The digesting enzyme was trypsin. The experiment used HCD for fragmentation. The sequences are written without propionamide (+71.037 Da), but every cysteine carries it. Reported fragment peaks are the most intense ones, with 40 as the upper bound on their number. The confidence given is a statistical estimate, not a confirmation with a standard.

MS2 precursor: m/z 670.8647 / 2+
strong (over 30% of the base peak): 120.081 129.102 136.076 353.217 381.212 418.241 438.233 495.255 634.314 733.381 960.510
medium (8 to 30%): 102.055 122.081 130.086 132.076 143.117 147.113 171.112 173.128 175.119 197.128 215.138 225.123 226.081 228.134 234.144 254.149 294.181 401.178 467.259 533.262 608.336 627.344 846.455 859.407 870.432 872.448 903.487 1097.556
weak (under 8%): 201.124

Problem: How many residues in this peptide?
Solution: The peptide is 14 residues long.

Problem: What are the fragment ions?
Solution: 175.119 [y1 +R] | 418.241 [y4 +GSV] | 533.262 [y5 +D] | 634.314 [y6 +T] | 733.381 [y7 +V] | 903.487 [y9 +GL] | 960.510 [y10 +G] | 225.123 [b2 +[Gln->pyro-Glu]-QL] | 381.212 [b4 +GV] | 438.233 [b5 +G] | 495.255 [b6 +G] | 608.336 [b7 +L] | 197.128 [a2] | 254.149 [a3] | 353.217 [a4] | 467.259 [a6] | 143.117 [int(LG-CO)] | 171.112 [int(LG)] | 173.128 [int(VT-CO)] | 201.124 [int(VT)] | 228.134 [int(GGL)]

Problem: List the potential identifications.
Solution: [Gln->pyro-Glu]-QLGVGGLVTDGSVR (confidence 99%)